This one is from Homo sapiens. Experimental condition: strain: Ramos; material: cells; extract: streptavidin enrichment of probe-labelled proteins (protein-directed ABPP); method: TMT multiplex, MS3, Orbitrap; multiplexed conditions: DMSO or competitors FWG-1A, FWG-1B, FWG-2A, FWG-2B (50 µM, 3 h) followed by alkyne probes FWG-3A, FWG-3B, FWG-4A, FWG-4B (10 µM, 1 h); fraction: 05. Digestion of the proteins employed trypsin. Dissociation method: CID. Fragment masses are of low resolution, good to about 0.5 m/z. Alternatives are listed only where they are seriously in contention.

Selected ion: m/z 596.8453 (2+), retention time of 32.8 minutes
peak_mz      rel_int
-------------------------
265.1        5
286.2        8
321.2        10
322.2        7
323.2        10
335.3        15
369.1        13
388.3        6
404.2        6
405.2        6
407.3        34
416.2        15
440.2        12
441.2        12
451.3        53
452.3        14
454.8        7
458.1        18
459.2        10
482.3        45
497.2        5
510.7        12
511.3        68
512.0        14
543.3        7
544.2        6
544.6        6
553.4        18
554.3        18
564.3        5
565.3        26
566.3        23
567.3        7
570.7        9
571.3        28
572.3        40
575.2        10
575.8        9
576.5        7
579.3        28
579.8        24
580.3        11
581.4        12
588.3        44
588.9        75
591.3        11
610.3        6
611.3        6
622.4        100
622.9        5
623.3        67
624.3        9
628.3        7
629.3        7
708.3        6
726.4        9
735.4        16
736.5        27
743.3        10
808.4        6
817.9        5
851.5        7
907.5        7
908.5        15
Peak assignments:
y1	451.3
y2	565.3
y3	622.4
y4	735.4
y6	907.5
y7 2+	511.3
b3	286.2
b5	458.1
b6	571.3
b7	628.3
b5-H2O	440.2
b6-H2O	553.4
b7-H2O	610.3
a6	543.3
parent-H2O 2+	588.3
y1 M+1	452.3
Top hit: TALGDIGNK[TMTpro], 99%
Theoretical neutral mass: 1191.6784 Da
Precursor mass error: -2.0 ppm
Explained intensity: 38%
Bonds covered: 6 of 8
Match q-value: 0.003
Organism: Homo sapiens
Neutral mass: 1191.676 Da
Residues the ladder does not order: T1-A2, G4-D5